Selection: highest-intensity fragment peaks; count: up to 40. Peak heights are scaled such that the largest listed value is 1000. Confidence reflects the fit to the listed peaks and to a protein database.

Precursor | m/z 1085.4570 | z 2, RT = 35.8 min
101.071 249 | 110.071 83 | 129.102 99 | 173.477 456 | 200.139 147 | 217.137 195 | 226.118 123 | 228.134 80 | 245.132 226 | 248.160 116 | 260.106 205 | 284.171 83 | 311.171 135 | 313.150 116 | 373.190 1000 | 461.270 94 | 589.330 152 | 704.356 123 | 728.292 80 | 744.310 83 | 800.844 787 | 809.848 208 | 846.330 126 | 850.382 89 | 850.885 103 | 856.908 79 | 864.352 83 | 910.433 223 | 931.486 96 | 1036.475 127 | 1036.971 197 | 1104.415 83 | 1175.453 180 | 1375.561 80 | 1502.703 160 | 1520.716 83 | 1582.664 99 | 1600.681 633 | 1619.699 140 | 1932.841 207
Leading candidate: LMQVPQS[Phospho]LAEEHY[Phospho]AEHK (90%)
Theoretical neutral mass: 2168.9003 Da
Bond coverage: 4 of 16
Protein match: Nucleoside diphosphate kinase (ndk, A0A9E6ZJF5)
Location: 31-47
Residues whose order the peaks leave open: L1-M2, V4-S7, L8-E15, H16-K17
Peak assignments:
- y(2)+, 284.171
- b(2)+, 245.132
- b(3)+, 373.190
- b(7)+, 864.352
- y(1)-H2O+, 129.102
- y(6)-H2O+, 846.330
- y(8)-H2O+, 1104.415
- y(9)-H2O+, 1175.453
- y(11)-H3PO4+, 1375.561
- y(13)-H3PO4+, 1600.681
- y(13)-H3PO4++, 800.844
- y(14)-H3PO4++, 850.382
- a(2)+, 217.137
- precursor-H3PO4++, 1036.475
- internal QV-CO, 200.139
- internal PQ, 226.118
- internal QV, 228.134
- internal MQ, 260.106
- Imm-Q, 101.071
- Imm-H, 110.071
- y(14)-H3PO4++ iso1, 850.885
- precursor-H3PO4++ iso1, 1036.971

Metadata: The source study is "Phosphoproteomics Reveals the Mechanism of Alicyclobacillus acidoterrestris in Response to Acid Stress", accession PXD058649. This sample is of Alicyclobacillus acidoterrestris origin. Conditions of this sample: material: cells; medium: AAM medium. Enzymatic digestion was performed using trypsin. Mass spectrometer: Q Exactive HF. Fragmentation method: HCD.